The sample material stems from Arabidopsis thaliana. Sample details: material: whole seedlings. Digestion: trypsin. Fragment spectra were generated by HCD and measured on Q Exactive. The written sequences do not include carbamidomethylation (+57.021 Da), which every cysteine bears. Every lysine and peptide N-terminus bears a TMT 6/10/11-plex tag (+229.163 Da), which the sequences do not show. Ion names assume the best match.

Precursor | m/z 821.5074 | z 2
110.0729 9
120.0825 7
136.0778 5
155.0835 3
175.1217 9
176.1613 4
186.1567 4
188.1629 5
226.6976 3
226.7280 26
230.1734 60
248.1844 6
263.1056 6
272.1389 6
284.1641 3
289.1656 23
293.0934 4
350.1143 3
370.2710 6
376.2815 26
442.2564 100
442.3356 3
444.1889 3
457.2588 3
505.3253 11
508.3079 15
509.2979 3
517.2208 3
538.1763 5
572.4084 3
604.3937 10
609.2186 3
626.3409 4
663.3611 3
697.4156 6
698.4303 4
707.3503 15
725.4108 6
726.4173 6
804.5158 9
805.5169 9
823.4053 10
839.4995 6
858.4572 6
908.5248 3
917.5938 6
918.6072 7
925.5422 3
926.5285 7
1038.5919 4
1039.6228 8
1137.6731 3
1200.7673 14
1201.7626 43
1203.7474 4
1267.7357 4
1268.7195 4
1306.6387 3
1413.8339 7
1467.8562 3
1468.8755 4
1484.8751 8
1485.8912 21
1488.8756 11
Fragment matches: {"y1+ +K": 376.2815, "y2+ +E": 505.3253, "y3+ +V": 604.3937, "y5+ +SI": 804.5158, "y6+ +L": 917.5938, "y9+ +PSV": 1200.7673, "b2+ +PD": 442.2564, "b4+ +PS": 626.3409, "b5+ +V": 725.4108, "b7+ +LS": 925.5422, "b9+ +IV": 1137.6731, "a5+": 697.4156, "int(PSV)": 284.1641, "cleaved tag": 230.1734, "a5+ isotope": 698.4303, "y5+ isotope": 805.5169}
Match: PDPSVLSIVEK (0.99)
Modified residues: only the fixed ones
Chemical formula: C69[13C]8H130N14[15N]2O22
Explained intensity: 43%
Order not shown by the fragments: P1-D2, P3-S4